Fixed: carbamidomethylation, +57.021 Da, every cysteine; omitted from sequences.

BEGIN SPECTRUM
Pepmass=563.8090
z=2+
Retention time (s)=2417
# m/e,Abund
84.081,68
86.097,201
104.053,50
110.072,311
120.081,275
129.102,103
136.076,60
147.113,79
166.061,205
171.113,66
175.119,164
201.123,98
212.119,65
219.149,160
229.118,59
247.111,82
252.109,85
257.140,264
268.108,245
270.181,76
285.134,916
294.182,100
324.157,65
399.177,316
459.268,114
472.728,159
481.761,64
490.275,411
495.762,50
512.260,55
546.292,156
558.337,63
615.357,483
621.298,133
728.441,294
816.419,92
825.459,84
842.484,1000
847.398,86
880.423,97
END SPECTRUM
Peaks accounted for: 175.12 y1 +R, 459.27 y4 +GIN, 558.34 y5 +V, 615.36 y6 +G, 728.44 y7 +I, 842.48 y8 +N, 490.28 y9++ +H, 285.13 b2 +FH, 399.18 b3 +N, 512.26 b4 +I, 825.46 y8-NH3, 481.76 y9-NH3++, 257.14 a2, 171.11 internal IG, 252.11 internal HN, 270.18 internal IGV, 86.10 Imm-L/I, 110.07 Imm-H, 120.08 Imm-F
Leading candidate: FHNIGVGINR, 99%
PTMs: none
Formula: C50H79N17O13
Share of listed intensity explained: 70%
Backbone bonds with an ion: 7 of 9
Measured neutral mass: 1125.603 Da
Order not shown by the fragments: G7-N9

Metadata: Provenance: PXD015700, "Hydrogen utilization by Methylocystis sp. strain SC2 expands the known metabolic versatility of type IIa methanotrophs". Sample origin: Methylocystis hydrogenophila. The sample: strain: SC2; material: cells. Digestion: trypsin. Acquired on Q Exactive.